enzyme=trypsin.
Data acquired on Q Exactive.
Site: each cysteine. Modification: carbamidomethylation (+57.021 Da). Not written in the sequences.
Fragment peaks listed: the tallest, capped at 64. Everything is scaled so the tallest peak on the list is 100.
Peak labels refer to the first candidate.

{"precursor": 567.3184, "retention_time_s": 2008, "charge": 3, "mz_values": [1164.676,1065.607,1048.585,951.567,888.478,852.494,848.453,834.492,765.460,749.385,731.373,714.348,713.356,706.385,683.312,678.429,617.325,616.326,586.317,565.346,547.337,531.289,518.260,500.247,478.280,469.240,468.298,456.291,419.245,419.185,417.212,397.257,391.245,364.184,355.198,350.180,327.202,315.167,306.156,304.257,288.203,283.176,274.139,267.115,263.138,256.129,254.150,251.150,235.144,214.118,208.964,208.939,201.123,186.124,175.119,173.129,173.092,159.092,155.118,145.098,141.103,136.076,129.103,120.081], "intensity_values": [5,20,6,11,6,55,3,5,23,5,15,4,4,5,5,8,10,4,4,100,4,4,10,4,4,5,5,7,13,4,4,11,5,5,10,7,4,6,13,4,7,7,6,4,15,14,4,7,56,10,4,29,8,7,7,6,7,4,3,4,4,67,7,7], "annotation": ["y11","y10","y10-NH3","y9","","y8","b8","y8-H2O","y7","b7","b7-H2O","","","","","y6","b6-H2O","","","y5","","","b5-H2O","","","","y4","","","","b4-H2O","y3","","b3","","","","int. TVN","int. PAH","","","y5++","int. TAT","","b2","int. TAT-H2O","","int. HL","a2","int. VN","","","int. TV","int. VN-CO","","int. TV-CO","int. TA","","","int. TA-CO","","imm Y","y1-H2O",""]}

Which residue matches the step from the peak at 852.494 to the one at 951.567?
For a gap of 99.073, the match is valine (V), with residue mass 99.068.

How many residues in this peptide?
Length: 16 residues.

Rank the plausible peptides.
VYTATVNVSSIPAHLK, 0.99

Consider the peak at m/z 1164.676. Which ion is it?
m/z: 1164.676 | Ion: y11 | Description: the last 11 residues (VNVSSIPAHLK), charge 1+